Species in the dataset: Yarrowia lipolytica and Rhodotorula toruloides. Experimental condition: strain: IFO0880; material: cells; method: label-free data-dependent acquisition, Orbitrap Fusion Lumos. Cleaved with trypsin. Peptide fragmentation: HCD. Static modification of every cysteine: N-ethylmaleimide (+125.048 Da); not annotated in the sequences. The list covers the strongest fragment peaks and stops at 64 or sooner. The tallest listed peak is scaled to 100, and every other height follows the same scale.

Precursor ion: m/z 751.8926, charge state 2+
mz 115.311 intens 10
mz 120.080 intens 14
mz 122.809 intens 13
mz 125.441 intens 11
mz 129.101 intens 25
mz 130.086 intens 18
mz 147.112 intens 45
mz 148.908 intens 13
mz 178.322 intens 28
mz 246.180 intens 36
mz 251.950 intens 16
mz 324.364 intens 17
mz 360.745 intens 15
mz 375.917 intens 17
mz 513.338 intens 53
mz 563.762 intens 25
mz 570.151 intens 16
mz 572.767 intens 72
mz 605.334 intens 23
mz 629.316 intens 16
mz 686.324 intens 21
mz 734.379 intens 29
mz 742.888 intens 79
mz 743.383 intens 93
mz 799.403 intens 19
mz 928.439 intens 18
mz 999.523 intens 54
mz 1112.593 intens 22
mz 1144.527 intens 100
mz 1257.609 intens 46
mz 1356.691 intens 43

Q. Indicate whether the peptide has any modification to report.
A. Negative.

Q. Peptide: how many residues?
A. Residues: 13.

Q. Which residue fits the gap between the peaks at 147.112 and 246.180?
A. Between the peaks lies a gap of 99.068, matching valine (V), for which the residue mass is 99.068.

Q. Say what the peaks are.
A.
- 147.112: y1
- 246.180: y2
- 686.324: b6
- 799.403: b7
- 928.439: b8
- 1144.527: b10
- 572.767: b10 2+
- 1257.609: b11
- 629.316: b11 2+
- 1356.691: b12
- 129.101: y1-H2O
- 130.086: y1-NH3
- 563.762: b10-H2O 2+
- 742.888: parent-H2O 2+
- 743.383: parent-NH3 2+

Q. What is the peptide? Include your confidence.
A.
  QRNGETIETDLVK (confidence 0.99)